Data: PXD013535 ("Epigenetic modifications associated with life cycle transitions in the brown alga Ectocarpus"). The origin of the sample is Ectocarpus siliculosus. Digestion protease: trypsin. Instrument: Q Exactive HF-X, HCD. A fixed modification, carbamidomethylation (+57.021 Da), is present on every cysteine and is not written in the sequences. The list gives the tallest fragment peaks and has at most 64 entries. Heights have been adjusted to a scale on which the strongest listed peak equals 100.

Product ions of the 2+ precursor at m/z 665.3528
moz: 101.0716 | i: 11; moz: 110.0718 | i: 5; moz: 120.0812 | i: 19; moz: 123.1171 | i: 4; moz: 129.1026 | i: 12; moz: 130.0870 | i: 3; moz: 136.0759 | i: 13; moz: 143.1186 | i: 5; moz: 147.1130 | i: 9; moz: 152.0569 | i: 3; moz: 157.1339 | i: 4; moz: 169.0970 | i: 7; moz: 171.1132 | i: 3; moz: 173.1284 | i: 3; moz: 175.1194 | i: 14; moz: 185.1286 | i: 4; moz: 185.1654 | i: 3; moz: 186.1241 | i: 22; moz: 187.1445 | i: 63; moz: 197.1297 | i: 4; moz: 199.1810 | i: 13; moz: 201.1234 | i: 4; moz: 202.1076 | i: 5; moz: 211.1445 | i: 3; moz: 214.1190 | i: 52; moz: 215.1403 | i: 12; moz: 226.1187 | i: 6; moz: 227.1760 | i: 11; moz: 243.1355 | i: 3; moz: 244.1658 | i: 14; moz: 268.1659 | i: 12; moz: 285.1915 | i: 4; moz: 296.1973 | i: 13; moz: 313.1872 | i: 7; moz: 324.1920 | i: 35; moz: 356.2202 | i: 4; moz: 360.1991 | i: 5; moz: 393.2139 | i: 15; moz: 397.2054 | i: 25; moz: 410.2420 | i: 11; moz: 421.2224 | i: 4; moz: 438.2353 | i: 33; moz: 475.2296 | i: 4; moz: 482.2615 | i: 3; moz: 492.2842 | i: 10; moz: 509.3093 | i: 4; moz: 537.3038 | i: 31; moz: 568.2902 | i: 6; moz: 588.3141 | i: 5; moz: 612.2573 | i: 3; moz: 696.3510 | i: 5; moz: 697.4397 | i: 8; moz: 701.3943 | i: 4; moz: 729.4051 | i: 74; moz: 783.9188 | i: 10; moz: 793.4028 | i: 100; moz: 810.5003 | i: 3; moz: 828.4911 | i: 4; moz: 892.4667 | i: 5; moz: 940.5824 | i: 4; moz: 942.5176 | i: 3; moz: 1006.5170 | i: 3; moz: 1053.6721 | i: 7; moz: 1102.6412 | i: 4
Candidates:
* (-17.03)-QLVNVPQFM(+15.99)VR, probability 0.99
Modifications: cyclisation to pyroglutamate on the N-terminus and oxidation on M9
Molecular formula: C60H96N16O16S
Precursor mass error: -0.0 ppm
Backbone bonds with an ion: 7 of 10
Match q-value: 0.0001
Protein match: Uncharacterized protein (Esi_0000_0368, D8LBC1)
Precursor neutral mass: 1328.691 Da
Fragment ions:
y6	793.4028
y6-CH4SO	729.4051
b3	324.1920
b4	438.2353
b5	537.3038
y6²⁺	397.2054
F immonium	120.0812
y1	175.1194
a3	296.1973
Q immonium	101.0716
a4	410.2420
int VNV	313.1872
y4	568.2902
y5	696.3510
y7	892.4667
a5	509.3093
a2	197.1297
y3	421.2224
y8-CH4SO	942.5176
y8	1006.5170